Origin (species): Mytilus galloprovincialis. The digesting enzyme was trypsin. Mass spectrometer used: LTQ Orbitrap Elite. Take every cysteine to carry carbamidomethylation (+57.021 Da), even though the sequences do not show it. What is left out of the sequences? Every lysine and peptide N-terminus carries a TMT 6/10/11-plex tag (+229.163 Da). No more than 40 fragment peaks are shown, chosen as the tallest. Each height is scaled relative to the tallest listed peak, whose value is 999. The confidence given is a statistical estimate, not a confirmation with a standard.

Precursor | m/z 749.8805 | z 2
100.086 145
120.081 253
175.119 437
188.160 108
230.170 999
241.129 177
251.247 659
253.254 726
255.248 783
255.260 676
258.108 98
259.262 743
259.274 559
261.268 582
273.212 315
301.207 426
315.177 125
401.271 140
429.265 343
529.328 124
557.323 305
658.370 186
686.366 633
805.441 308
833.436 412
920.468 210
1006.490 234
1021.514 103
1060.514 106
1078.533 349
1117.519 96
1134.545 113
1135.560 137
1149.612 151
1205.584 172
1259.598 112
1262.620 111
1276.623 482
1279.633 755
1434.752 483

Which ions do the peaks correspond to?
175.119	y1 +R
301.207	b1 +A
429.265	b2 +Q
557.323	b3 +Q
686.366	b4 +E
833.436	b5 +F
920.468	b6 +S
1021.514	b7 +T
1078.533	b8 +G
1006.490	y9-CH4SO
1134.545	y10-CH4SO
273.212	a1
401.271	a2
529.328	a3
658.370	a4
805.441	a5
120.081	imm F
230.170	tag ion

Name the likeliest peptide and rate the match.
AQQEFSTGVM[Oxidation]R
Certainty: 99%

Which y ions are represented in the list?
y1.

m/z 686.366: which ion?
You are looking at b4 at m/z 686.366, which corresponds to the first 4 residues (AQQE), charge 1+.

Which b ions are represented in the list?
b1, b2, b3, b4, b5, b6, b7 and b8.